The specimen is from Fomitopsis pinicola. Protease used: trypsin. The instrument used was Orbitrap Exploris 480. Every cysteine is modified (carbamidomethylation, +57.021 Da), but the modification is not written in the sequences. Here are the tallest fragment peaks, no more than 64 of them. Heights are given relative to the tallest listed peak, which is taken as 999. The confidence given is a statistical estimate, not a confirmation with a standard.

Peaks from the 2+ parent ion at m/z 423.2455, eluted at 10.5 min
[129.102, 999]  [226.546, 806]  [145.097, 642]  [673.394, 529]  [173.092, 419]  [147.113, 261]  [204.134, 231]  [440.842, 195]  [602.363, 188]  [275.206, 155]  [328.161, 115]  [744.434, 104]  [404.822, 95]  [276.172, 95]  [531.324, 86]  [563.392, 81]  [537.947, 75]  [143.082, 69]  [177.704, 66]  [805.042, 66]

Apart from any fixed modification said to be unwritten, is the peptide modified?
The answer is no.

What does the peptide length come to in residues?
9 residues.

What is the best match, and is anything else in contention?
TAAANAAKK
Confidence: firm, 99%
Runners-up: none close

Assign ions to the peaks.
129.102 y1-H2O, 143.082 int(AA), 145.097 a2, 147.113 y1, 173.092 b2, 275.206 y2, 328.161 int(AAAN), 531.324 y5, 602.363 y6, 673.394 y7, 744.434 y8

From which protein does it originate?
J domain-containing protein (FOMPIDRAFT_1033464, S8F5H5, Fomitopsis schrenkii), residues 367 to 375.

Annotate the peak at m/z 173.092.
The m/z 173.092 peak is b2, meaning the first 2 residues (TA), charge 1+.

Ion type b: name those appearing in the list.
b2.

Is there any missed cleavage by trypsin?
1 (after K8).